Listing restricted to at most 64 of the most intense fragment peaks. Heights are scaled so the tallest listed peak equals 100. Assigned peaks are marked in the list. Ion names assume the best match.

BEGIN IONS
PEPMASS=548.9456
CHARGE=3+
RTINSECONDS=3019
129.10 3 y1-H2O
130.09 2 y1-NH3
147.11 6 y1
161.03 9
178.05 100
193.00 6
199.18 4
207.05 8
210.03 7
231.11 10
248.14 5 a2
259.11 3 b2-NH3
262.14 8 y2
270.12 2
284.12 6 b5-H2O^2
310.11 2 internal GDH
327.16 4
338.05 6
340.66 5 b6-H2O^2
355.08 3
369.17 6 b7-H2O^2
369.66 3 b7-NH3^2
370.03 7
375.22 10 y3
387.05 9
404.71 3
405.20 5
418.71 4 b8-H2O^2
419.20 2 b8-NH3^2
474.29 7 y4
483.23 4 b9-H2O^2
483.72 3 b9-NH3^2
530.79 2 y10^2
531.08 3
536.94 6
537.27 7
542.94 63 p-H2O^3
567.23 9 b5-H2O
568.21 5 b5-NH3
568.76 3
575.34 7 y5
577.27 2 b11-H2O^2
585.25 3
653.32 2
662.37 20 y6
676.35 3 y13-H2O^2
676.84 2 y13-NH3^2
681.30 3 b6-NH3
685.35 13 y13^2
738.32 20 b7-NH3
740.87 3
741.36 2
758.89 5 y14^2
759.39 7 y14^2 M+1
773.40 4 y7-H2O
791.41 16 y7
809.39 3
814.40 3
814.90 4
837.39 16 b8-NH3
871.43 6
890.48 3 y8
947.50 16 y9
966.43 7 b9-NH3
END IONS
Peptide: QFGDHLGVESTVLDK
Confidence: firm
Mods: none | Formula: C72H113N19O25 | Calculated monoisotopic mass: 1643.8155 Da | Precursor error: -0.3 ppm | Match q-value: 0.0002 | Order taken from the database: G3-H5

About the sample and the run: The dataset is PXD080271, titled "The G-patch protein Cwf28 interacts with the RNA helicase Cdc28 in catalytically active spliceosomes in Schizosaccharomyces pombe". The sample originates from Schizosaccharomyces pombe. Experimental condition: strain: h- cwf28-TAP::KanMX4; genotype: Cwf28 C-terminally TAP-tagged; material: tandem affinity purification eluate from cells; treatment: bait: Cwf28-TAP; medium: YE + 5S, 32 °C; extract: tandem affinity purification, tryptic digest. Peptides were generated by digestion with trypsin. Fragmentation was carried out by HCD, with LTQ Orbitrap Elite as the instrument.